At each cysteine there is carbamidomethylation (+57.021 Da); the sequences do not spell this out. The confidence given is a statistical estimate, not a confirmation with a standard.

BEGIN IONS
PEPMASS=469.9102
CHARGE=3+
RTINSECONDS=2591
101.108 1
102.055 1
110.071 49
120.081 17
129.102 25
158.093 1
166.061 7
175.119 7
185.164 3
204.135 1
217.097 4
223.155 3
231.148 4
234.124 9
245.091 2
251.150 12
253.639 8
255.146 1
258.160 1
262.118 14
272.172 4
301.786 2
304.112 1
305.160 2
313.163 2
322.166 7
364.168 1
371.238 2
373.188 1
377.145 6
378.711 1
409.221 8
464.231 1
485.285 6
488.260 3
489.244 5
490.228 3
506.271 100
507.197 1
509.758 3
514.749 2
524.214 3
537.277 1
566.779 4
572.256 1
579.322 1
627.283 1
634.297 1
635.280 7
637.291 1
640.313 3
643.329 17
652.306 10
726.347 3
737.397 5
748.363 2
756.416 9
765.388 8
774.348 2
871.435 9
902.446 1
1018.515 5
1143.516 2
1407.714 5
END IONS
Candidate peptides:
- KFNFDIHPSFR, secure, 99%
Mods: none; Monoisotopic mass: 1406.7095 Da; Error: -0.5 ppm; Explained intensity: 82%; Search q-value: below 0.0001; Source protein: Actin-related protein 4 (SMACR_05805, A0A8S8ZLA6); Organism: Sordaria macrospora; Order taken from the database: S9-F10
Fragment annotation:
101.108,a1
110.071,H immonium
120.081,F immonium
158.093,y1-NH3
175.119,y1
223.155,IH-CO internal
234.124,FN-CO internal
251.150,IH internal
253.639,y4++
258.160,b2-H2O
262.118,FN internal
305.160,y2-NH3
313.163,y5-H2O++
322.166,y5++
373.188,b3-NH3
377.145,NFD internal
378.711,y6++
409.221,y3
464.231,p-NH3+++
488.260,y4-H2O
489.244,y4-NH3
490.228,NFDI internal
506.271,y4
509.758,y8++
524.214,FNFD internal
537.277,b4
566.779,y9++
634.297,b5-H2O
635.280,b5-NH3
640.313,y10++
643.329,y5
652.306,b5
737.397,a6
748.363,b6-NH3
756.416,y6
765.388,b6
871.435,y7
902.446,b7
1018.515,y8
1407.714,p

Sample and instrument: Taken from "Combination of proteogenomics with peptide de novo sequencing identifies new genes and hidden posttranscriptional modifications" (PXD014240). The specimen is from Sordaria macrospora. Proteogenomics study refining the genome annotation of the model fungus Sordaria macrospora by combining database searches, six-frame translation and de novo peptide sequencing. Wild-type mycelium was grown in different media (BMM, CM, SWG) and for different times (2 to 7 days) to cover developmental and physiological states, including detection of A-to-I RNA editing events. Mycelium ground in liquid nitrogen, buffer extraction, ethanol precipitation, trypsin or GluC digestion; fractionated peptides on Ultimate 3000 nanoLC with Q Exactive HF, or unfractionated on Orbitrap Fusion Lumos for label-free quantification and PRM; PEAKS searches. Recorded for this sample: strain: R19027 (wild type); genotype: wild type; genome: PRJNA391581; material: mycelium; time: 7 days; medium: BMM liquid medium; method: trypsin digestion, pH 8. Proteolytic enzyme: trypsin.